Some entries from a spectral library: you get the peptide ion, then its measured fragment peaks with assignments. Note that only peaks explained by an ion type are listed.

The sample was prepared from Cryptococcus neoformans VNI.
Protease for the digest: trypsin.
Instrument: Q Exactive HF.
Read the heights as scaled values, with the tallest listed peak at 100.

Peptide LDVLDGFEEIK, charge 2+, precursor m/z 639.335
72.081 <100%> "imm V"
86.097 <65%> "imm L/I"
120.081 <2%> "imm F"
129.102 <3%> "y1-H2O"
130.086 <2%> "y1-NH3"
147.113 <12%> "y1"
185.165 <14%> "internal VL-CO"
187.107 <5%> "internal DV-CO"
201.123 <21%> "a2"
213.159 <10%> "internal VL"
215.102 <3%> "internal DV"
229.118 <60%> "b2"
242.185 <1%> "y2-H2O"
260.196 <8%> "y2"
300.192 <8%> "a3"
310.175 <1%> "b3-H2O"
320.123 <1%> "internal DGF"
328.186 <56%> "b3"
389.239 <3%> "y3"
413.275 <6%> "a4"
441.270 <4%> "b4"
443.213 <3%> "internal DVLD"
518.281 <4%> "y4"
556.296 <2%> "b5"
630.821 <5%> "p-NH3 2+"
665.347 <3%> "y5"
722.370 <16%> "y6"
837.397 <19%> "y7"
950.480 <5%> "y8"
Assignment confidence: 0.99

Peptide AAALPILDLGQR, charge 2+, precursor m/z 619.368
70.066 <12%> "imm P"
84.045 <2%> "imm Q-NH3"
86.097 <61%> "imm L/I"
101.071 <3%> "imm Q"
115.087 <3%> "a2"
143.081 <12%> "b2"
157.134 <10%> "internal AL-CO"
175.119 <2%> "y1"
183.149 <6%> "internal LP-CO"
185.128 <6%> "internal AL"
201.123 <6%> "internal LD-CO"
211.144 <8%> "internal LP"
214.118 <100%> "b3"
229.118 <2%> "internal LD"
256.165 <4%> "internal AAL"
282.181 <8%> "internal ALP"
299.207 <30%> "a4"
327.202 <21%> "b4"
353.218 <2%> "internal AALP"
360.198 <3%> "y3"
439.254 <2%> "internal PILD"
456.268 <21%> "y8 2+"
473.282 <6%> "y4"
512.811 <4%> "y9 2+"
588.308 <5%> "y5"
701.394 <4%> "y6"
911.529 <14%> "y8"
Assignment confidence: 0.99

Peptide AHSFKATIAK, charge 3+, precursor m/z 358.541
84.081 <42%> "imm K-NH3"
86.097 <31%> "imm L/I"
129.102 <100%> "y1-H2O"
130.086 <11%> "y1-NH3"
147.113 <27%> "y1"
181.108 <13%> "a2"
209.103 <53%> "b2"
218.150 <27%> "y2"
331.233 <10%> "y3"
432.281 <17%> "y4"
503.318 <22%> "y5"
Assignment confidence: 0.99